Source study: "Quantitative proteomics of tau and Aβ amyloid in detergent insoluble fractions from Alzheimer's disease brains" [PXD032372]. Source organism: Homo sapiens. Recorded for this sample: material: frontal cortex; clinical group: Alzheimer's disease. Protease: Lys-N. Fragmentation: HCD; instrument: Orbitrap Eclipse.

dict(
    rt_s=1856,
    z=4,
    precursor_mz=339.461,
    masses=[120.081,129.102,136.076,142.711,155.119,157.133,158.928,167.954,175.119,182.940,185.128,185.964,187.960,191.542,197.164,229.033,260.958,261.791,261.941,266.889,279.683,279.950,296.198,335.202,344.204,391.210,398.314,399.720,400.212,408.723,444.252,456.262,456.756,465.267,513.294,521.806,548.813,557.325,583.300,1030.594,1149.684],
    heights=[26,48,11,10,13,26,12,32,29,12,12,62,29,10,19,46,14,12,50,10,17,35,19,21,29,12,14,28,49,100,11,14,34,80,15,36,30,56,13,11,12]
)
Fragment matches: internal IA-CO (157.133) | y1 (175.119) | internal IA (185.128) | y4^2+ (279.683) | b3-NH3 (296.198) | p-NH3^4+ (335.202) | y5^2+ (344.204) | y6-H2O^2+ (399.720) | y6-NH3^2+ (400.212) | y6^2+ (408.723) | y7-H2O^2+ (456.262) | y7-NH3^2+ (456.756) | y7^2+ (465.267) | y8-NH3^2+ (513.294) | y8^2+ (521.806) | y9-NH3^2+ (548.813) | y9^2+ (557.325)
Proposed peptide: KIALLEEARRR (prob. 99%)
Mods: none
Formula: C58H107N21O16
Calculated monoisotopic mass: 1353.8205 Da
Cleavages seen: 7 of 10
Protein: Ezrin (EZR, P15311)
Location: 427-437
Organism: Homo sapiens
Measured neutral mass: 1353.815 Da
Residues the ladder does not order: K1-I2, A8-R10